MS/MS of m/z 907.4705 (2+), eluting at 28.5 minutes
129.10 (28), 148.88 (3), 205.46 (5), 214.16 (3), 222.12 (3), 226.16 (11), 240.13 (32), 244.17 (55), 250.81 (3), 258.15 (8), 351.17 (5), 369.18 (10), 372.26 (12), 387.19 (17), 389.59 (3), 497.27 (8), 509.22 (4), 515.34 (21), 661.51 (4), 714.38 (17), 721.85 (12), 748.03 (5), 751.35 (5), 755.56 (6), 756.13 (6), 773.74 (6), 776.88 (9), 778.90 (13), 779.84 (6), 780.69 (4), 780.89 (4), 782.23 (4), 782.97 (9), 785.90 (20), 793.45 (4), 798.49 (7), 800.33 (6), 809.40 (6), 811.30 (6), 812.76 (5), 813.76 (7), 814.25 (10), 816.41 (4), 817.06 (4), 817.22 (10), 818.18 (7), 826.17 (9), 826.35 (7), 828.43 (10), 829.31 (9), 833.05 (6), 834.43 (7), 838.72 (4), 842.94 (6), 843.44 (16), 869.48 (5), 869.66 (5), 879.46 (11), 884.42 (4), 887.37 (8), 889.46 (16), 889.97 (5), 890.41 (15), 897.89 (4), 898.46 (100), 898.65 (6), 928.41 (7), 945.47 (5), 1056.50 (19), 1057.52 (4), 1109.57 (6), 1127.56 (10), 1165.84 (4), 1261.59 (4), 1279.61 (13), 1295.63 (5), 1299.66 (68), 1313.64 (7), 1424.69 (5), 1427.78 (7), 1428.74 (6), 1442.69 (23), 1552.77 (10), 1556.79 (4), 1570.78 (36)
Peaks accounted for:
y2 +PK 244.17
y3 +K 372.26
y7 945.47
y10 +PKE 1299.66
y11 +K 1427.78
y11²⁺ 714.38
y12 +E 1556.79
y12²⁺ 778.90
b2 +EK 258.15
b3 +E 387.19
b7 869.48
b9 +EE 1127.56
b10 +W 1313.64
b11 +E 1442.69
b11²⁺ 721.85
b12 +K 1570.78
b12²⁺ 785.90
b13²⁺ +P 834.43
y1-H2O 129.10
y2-H2O 226.16
y8-H2O 1056.50
b2-H2O 240.13
b3-H2O 369.18
b4-H2O 497.27
b9-H2O 1109.57
b10-H2O 1295.63
b11-H2O 1424.69
b12-H2O 1552.77
b12-H2O²⁺ 776.88
prec-H2O²⁺ 898.46
Likeliest peptide: EKEKPKEEEWEKPK, very strong, 99%
PTMs: none; Molecular formula: C81H128N20O27; Precursor mass error: +0.4 ppm; Share of listed intensity explained: 61%; Bond coverage: 9 of 13; Source protein: Serrate RNA effector molecule homolog (SRRT, Q9BXP5); Residues: 392-405; Species: Homo sapiens; Precursor neutral mass: 1812.926 Da

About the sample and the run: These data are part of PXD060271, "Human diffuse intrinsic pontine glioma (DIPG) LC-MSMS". In terms of species, the sample is from Homo sapiens. Proteolysis: trypsin. Spectra were acquired by HCD fragmentation; the instrument was Q Exactive HF.